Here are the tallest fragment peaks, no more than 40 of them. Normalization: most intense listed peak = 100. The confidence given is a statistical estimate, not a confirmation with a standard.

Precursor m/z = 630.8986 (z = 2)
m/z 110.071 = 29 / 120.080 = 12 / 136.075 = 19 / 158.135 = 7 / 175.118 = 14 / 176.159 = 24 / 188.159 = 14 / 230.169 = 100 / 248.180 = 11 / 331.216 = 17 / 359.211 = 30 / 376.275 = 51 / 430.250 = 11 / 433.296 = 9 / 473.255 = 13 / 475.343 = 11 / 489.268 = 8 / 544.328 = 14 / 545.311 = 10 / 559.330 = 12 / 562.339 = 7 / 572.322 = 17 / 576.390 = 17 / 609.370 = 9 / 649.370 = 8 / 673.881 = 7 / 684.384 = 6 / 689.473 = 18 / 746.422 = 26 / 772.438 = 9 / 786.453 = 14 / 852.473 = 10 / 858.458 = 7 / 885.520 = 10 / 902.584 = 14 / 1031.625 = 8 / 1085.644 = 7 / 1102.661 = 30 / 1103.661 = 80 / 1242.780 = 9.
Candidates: {"[TMT6plex]-EATLQLK[TMT6plex]": "80%", "[TMT6plex]-EALTIQK[TMT6plex]": "15%"}
More than one peptide fits the precursor and some of the fragments.
Assigned peaks (first sequence):
| m/z | ion |
|---|---|
| 230.17 | intact tag |
| 376.28 | y1 |
| 359.21 | b1 |
| 331.22 | a1 |
| 902.58 | y6 |
| 430.25 | b2 |
| 885.52 | b6 |
| 772.44 | b5 |

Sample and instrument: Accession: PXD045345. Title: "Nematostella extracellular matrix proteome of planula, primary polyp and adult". The biological source of the sample is Nematostella vectensis. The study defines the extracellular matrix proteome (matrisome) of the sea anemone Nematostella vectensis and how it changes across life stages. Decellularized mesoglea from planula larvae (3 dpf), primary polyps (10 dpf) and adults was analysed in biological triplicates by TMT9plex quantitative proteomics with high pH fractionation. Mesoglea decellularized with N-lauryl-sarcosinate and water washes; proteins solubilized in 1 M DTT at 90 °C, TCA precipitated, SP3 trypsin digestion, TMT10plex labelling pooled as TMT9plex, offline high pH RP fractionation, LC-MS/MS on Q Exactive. Recorded for this sample: material: decellularized mesoglea (extracellular matrix). The protease here was trypsin. Mass spectrometer: Q Exactive.